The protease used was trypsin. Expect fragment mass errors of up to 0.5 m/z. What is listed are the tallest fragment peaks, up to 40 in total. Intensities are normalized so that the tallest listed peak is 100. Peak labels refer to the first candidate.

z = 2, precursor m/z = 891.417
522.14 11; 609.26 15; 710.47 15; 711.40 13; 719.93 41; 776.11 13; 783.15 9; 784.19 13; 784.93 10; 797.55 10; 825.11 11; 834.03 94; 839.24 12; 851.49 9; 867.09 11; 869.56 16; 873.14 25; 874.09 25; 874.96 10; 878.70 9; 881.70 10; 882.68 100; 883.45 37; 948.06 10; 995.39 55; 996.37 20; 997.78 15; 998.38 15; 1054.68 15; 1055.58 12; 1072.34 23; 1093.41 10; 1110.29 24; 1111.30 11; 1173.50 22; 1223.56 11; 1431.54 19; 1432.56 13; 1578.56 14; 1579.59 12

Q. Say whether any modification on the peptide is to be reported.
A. The answer is no.

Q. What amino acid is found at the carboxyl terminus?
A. That is lysine (K).

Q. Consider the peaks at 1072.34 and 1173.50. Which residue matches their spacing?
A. The gap comes to 101.16. The residue that fits is threonine (T), residue mass 101.05.

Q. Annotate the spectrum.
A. y5 = 522.14, y6 +S = 609.26, y7 +T = 710.47, y8 +E = 839.24, y9 +R = 995.39, y10 +D = 1110.29, y11 +I = 1223.56, y13 2+ +NT = 719.93, y14 2+ +E = 784.19, y15 2+ +V = 834.03, b9 = 1072.34, b10 +T = 1173.50, b13 +SGN = 1431.54, b14 +F = 1578.56, y10-NH3 = 1093.41, prec-H2O 2+ = 882.68, y9 isotope = 996.37, y10 isotope = 1111.30, b13 isotope = 1432.56, b14 isotope = 1579.59

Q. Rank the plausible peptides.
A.
1. DVENTIDRETSGNFGK	very high

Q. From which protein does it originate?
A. Annexin (CGI_10019493, K1RTF1), residues 498 to 513; number of other genes with the same peptide: 4.